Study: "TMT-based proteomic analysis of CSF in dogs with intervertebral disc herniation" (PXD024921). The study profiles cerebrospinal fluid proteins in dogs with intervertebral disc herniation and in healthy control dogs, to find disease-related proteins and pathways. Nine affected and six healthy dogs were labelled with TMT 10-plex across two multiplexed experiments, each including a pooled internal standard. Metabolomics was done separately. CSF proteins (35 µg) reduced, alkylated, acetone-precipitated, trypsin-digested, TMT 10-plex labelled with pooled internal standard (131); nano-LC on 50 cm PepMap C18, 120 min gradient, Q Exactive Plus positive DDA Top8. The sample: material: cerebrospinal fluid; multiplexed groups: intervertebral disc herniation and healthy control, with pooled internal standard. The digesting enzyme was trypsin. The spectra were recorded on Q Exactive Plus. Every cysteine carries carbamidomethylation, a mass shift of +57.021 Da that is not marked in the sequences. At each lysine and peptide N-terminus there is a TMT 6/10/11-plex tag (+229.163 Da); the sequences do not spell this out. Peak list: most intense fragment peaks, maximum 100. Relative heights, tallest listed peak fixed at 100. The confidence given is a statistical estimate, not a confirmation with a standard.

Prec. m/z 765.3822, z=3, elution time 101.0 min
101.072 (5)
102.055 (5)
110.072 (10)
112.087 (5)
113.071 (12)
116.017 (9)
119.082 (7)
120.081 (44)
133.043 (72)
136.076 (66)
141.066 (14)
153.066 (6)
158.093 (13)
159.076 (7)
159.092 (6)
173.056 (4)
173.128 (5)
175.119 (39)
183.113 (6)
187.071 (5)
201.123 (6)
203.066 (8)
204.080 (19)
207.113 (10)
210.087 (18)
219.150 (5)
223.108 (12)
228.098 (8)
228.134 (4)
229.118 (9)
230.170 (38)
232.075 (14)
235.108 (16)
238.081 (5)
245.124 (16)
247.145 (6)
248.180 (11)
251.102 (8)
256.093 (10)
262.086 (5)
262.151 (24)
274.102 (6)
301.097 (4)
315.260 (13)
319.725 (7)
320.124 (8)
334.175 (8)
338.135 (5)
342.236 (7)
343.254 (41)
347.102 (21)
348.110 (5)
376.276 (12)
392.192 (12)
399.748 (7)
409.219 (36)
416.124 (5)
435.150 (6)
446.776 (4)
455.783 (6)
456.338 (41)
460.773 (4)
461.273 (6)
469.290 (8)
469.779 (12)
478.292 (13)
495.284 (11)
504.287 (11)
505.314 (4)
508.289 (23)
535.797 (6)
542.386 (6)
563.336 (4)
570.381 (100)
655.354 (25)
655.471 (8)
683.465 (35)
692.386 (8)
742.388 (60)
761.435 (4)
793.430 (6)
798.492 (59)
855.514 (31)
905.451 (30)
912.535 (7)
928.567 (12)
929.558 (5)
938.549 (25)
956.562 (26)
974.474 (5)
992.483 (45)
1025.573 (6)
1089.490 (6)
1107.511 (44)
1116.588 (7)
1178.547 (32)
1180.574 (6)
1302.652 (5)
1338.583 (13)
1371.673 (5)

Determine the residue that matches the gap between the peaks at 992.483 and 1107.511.
Spacing 115.028 -> aspartate (D), residue mass 115.027.

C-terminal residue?
Residue: arginine (R).

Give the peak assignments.
175.119: y_1, 262.151: y_2, 409.219: y_3, 508.289: y_4, 655.354: y_5, 742.388: y_6, 905.451: y_7, 992.483: y_8, 1107.511: y_9, 1178.547: y_10, 1338.583: y_11, 343.254: b_1, 456.338: b_2, 570.381: b_3, 683.465: b_4, 798.492: b_5, 855.514: b_6, 956.562: b_7, 1116.588: b_8, 1302.652: b_10, 158.093: y_1-NH3, 245.124: y_2-NH3, 392.192: y_3-NH3, 974.474: y_8-H2O, 1089.490: y_9-H2O, 938.549: b_7-H2O, 1371.673: b_11-H2O, 315.260: a_1, 542.386: a_3, 655.471: a_4, 928.567: a_7, 141.066: internal GT-H2O, 159.076: internal GT, 173.056: internal DG, 187.071: internal AD, 201.123: internal LD-CO, 203.066: internal DS, 204.080: internal CA-CO, 207.113: internal SF-CO, 219.150: internal FV-CO, 223.108: internal SY-CO, 228.134: internal LN, 229.118: internal LD, 232.075: internal CA, 235.108: internal SF, 247.145: internal FV, 251.102: internal SY, 256.093: internal DGT-H2O, 262.086: internal TC, 274.102: internal DGT, 320.124: internal SYS-H2O, 334.175: internal SFV, 338.135: internal SYS, 347.102: internal CAD, 112.087: R-NH3 immonium, 120.081: F immonium, 133.043: C(cam) immonium, 136.076: Y immonium, 230.170: whole tag

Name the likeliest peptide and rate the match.
#1 LLNLDGTCADSYSFVFSR | 99%

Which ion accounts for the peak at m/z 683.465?
Identity of m/z 683.465: b_4 - the first 4 residues (LLNL), charge 1+.

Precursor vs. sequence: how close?
The m/z calculates to 765.3823, so the error is -0.2 ppm.

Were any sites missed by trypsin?
No missed cleavages.

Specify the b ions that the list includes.
b1, b2, b3, b4, b5, b6, b7, b8 and b10.